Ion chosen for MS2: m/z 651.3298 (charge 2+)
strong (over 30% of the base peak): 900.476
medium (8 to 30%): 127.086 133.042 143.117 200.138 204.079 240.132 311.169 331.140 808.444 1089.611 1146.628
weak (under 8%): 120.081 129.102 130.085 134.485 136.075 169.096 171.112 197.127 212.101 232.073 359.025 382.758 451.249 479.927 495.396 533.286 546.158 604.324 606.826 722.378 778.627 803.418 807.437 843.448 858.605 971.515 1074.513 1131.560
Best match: GLC[Carbamidomethyl]APAQAE[Carbamidomethyl]SLK
Confidence: fair, 70%
Also possible: nothing close
Fragment matches:
ion	m/z
y1-H2O	129.10
y1-NH3	130.09
immonium C(cam)	133.04
a2	143.12
b2	171.11
APA internal	240.13
b3	331.14
y4	533.29
y5	604.32
y7	803.42
y8	900.48
y9	971.52
y10	1131.56

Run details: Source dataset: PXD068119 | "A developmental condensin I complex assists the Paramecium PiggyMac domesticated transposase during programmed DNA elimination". The sample was taken from Paramecium tetraurelia. Peptides were generated by digestion with trypsin. Acquisition was done on timsTOF Pro 2.